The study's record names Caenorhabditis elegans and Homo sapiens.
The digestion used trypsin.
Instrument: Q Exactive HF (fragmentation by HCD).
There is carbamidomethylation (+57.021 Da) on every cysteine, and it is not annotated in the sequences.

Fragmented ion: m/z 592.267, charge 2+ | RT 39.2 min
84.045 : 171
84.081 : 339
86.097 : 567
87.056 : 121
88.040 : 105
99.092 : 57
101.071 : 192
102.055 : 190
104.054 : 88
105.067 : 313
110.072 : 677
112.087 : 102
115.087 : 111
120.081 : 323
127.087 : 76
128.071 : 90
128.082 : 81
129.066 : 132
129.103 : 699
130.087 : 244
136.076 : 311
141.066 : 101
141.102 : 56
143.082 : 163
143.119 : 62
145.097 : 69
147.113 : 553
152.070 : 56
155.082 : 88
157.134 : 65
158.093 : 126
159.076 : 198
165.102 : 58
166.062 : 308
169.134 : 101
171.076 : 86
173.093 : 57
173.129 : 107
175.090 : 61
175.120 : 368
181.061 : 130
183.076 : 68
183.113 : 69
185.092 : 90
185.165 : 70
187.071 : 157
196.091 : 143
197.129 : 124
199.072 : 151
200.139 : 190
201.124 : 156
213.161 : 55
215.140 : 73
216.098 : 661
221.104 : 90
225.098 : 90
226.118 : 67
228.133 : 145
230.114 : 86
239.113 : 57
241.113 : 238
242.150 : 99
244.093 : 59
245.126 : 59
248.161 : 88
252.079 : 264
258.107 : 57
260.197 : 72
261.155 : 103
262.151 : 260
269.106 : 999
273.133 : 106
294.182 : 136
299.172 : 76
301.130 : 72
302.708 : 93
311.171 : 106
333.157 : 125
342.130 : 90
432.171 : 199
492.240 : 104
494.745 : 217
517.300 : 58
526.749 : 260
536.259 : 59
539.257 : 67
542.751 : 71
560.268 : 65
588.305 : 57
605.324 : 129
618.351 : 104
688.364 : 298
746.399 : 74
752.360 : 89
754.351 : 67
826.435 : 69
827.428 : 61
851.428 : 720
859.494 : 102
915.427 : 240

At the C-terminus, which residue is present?
R = arginine.

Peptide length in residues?
Residue count: 9.

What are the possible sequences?
MHYM(ox)LTESR, 0.99

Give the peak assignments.
E-H2O immonium 84.045 | L/I immonium 86.097 | E immonium 102.055 | M immonium 104.054 | H immonium 110.072 | R-NH3 immonium 112.087 | Y immonium 136.076 | y1-NH3 158.093 | y1 175.120 | a2 241.113 | y2-NH3 245.126 | y2 262.151 | b2 269.106 | b3 432.171 | y4 492.240 | y8-CH4SO^2+ 494.745 | y8^2+ 526.749 | parent-CH4SO^2+ 560.268 | y5-NH3 588.305 | y5 605.324 | y6-CH4SO 688.364 | y6 752.360 | y7-CH4SO 851.428 | y7 915.427